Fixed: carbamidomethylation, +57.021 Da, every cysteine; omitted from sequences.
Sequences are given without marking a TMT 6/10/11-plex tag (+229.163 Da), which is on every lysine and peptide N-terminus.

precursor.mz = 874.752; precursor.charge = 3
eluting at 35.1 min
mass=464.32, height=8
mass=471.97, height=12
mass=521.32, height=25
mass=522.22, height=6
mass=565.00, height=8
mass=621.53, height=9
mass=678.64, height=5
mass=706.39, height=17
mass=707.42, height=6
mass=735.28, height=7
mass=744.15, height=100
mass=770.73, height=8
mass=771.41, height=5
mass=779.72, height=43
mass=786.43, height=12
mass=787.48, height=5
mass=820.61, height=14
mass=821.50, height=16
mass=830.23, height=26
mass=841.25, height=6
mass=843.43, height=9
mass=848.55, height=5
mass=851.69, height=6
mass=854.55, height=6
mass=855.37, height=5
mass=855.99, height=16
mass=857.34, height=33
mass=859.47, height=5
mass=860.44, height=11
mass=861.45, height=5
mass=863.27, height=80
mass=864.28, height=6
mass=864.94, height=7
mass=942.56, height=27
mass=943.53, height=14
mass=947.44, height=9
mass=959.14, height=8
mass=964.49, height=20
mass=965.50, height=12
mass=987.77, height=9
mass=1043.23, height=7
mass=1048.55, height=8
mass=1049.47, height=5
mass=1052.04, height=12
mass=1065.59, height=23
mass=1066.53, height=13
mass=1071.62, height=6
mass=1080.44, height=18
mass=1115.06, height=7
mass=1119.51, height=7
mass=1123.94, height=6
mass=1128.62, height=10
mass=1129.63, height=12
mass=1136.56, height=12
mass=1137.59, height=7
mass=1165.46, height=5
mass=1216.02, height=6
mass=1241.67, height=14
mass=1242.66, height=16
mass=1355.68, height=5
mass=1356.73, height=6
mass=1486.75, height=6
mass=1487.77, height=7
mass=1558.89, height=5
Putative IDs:
  QNEGQGVGEINMATSGNGQGSTTR (confidence 0.99)
Modifications: only the fixed ones | Chemical formula: C100[13C]4H173N34[15N]O42S | Monoisotopic mass: 2621.2303 Da | Backbone bonds with an ion: 13 of 23 | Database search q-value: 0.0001 | Protein: Adenomatous polyposis coli protein (APC, P25054) | Residues: 260-283 | Taxon: Homo sapiens | Order not shown by the fragments: Q1-Q5, G8-E9, S15-N17, S21-R24
Peaks accounted for: b12++ at 744.15 | b13++ at 779.72 | b7 at 942.56 | b14++ at 830.23 | y5 at 521.32 | y11 at 1065.59 | y10 at 964.49 | b20++ at 1080.44 | y7 at 706.39 | b10 at 1241.67 | b7 13C at 943.53 | y11 13C at 1066.53 | b5 at 786.43 | y10 13C at 965.50 | b7++ at 471.97 | y12 at 1136.56 | y9-NH3 at 860.44 | b9 at 1128.62 | b18++ at 987.77 | b10++ at 621.53 | b6 at 843.43 | y10-NH3 at 947.44 | b9++ at 565.00 | b17++ at 959.14 | y4 at 464.32 | y11-NH3 at 1048.55 | b12 13C at 1487.77 | y12 13C at 1137.59 | y12-NH3 at 1119.51 | y5 13C at 522.22 | b12 at 1486.75 | y7 13C at 707.42 | b5 13C at 787.48 | b11 at 1355.68 | y11-NH3 13C at 1049.47 | y9-NH3 13C at 861.45 | y9-H2O at 859.47

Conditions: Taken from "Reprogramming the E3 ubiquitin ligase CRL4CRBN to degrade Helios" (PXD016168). Species of origin: Homo sapiens. Conditions of this sample: run type: fraction series; strain: Jurkat; material: cells; health: T-cell acute lymphoblastic leukemia cell line; time: 4 hours; tmt channels: vehicle (DMSO) x3, ALV1 1 µM, ALV2 1 µM; fraction: 8. enzyme=trypsin. How were the spectra acquired? On Orbitrap Fusion Lumos, using CID. Fragment masses are of low resolution, good to about 0.5 m/z.